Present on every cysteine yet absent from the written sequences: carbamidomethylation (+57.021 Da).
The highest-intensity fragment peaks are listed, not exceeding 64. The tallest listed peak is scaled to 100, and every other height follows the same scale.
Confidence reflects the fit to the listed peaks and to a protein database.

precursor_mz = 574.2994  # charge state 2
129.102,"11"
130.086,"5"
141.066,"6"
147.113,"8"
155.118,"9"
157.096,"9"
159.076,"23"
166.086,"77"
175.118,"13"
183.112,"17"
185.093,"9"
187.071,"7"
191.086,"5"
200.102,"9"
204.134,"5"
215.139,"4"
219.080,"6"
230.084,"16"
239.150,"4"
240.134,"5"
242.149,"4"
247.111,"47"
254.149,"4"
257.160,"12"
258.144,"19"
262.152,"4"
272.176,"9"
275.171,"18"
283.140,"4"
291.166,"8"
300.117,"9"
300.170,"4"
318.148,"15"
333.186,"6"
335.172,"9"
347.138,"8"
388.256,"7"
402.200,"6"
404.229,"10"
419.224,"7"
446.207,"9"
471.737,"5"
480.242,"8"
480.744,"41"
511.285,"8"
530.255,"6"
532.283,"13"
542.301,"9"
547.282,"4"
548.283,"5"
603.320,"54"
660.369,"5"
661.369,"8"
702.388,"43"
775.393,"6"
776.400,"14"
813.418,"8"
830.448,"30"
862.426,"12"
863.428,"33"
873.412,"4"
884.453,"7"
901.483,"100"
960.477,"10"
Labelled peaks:
m/z 175.118: y1
m/z 262.152: y2
m/z 333.186: y3
m/z 404.229: y4
m/z 532.283: y5
m/z 603.320: y6
m/z 702.388: y7
m/z 830.448: y8
m/z 901.483: y9
m/z 247.111: b2
m/z 318.148: b3
m/z 446.207: b4
m/z 813.418: y8-NH3
m/z 884.453: y9-NH3
m/z 183.112: b2-CH4SO
m/z 254.149: b3-CH4SO
m/z 542.301: precursor-CH4SO^2
m/z 347.138: int. M[Oxidation]AQ
Proposed sequence: VM[Oxidation]AQVAQAASR (99%)
Modifications: oxidation on M2; Elemental formula: C46H82N16O16S; Mass error: +2.4 ppm; Bonds covered: 9 of 10; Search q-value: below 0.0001; Order not shown by the fragments: V1-M2

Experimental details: The digest was prepared with trypsin. Setup: Q Exactive, HCD.